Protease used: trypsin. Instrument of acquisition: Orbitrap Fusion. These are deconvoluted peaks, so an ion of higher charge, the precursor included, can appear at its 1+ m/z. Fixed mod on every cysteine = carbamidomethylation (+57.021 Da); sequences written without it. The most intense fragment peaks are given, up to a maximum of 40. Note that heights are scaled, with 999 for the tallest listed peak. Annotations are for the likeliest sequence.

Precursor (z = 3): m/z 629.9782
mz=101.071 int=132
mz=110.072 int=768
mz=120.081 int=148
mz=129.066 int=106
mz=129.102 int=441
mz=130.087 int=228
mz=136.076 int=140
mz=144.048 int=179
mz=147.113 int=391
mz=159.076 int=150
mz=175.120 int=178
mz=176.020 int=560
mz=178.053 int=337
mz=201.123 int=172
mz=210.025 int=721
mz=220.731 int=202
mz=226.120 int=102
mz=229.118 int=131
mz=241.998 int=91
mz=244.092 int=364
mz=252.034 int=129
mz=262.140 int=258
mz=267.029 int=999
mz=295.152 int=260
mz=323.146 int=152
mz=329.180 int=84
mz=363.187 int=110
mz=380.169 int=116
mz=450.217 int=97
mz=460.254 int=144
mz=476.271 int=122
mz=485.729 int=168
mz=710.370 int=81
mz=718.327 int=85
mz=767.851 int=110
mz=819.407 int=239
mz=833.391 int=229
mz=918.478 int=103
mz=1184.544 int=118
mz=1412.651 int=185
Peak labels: imm H 110.072; y1-H2O 129.102; y1 147.113; a4 295.152; y2 262.140; y7 819.407; b9 833.391; y1-NH3 130.087; b14 1412.651; b10(2+) 485.729; b4 323.146; a2 101.071; y4 476.271; b12 1184.544; b5 380.169; y3 363.187; b2 129.066; y8 918.478
Candidates, best first:
1. AGGHGPQLDHVDIDLTDK, 99%
Formula: C80H126N24O29
Explained intensity: 44%
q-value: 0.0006
Residues whose order the peaks leave open: A1-G2, G3-H4, P6-D9, I13-D14